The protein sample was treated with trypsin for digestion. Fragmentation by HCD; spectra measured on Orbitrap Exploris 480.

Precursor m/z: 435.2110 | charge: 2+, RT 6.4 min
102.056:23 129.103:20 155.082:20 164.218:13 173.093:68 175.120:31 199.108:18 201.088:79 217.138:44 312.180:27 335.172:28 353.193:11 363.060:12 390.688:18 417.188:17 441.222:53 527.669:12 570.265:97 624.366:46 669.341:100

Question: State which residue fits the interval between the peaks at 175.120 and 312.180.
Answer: The difference is 137.060, which corresponds to histidine (H), residue mass 137.059.

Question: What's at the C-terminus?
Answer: Arginine, written R.

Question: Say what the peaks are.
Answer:
ion	m/z
y1	175.120
y2	312.180
y3	441.222
y4	570.265
y5	669.341
y5++	335.172
b2	201.088
y6-H2O++	390.688
a2	173.093
E immonium	102.056

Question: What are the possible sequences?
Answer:
1) AEVEEHR | almost certain, 99%

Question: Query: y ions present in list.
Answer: y1, y2, y3, y4 and y5.

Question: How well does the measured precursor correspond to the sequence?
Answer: With a calculated m/z of 435.2092, the error comes to +4.1 ppm.

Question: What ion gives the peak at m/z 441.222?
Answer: At m/z 441.222: y3, corresponding to the last 3 residues (EHR), charge 1+.

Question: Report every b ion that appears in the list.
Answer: b2.